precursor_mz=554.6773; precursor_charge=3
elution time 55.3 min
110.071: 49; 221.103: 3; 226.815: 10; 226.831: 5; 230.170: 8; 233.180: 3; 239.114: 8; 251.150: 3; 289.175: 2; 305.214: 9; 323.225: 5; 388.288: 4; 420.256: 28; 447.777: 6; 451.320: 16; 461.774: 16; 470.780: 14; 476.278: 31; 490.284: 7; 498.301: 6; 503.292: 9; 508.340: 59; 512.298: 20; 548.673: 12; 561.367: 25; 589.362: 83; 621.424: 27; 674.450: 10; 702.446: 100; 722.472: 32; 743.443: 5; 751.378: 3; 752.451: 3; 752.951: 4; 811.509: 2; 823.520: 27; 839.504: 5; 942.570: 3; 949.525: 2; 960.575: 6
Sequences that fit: {"(tmtpro)-NGIIHTTIGK(tmtpro)": "99%"}
Chemical formula: C62[13C]14H130N16[15N]4O20 | Calculated monoisotopic mass: 1661.0121 Da | Matched intensity: 88% | Bonds covered: 8 of 9 | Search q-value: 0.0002
Labelled peaks: 110.071: imm. H | 221.103: int HT-H2O | 239.114: int HT | 251.150: int IH | 305.214: cleaved tag | 420.256: b5(2+) | 451.320: y1 | 461.774: b6-H2O(2+) | 470.780: b6(2+) | 476.278: b2 | 508.340: y2 | 512.298: b7-H2O(2+) | 548.673: prec-H2O(3+) | 561.367: a3 | 589.362: b3 | 621.424: y3 | 674.450: a4 | 702.446: b4 | 722.472: y4 | 811.509: a5 | 823.520: y5 | 839.504: b5 | 942.570: y6-H2O | 960.575: y6

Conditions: The peptides result from digestion with trypsin. The instrument was Orbitrap Fusion Lumos.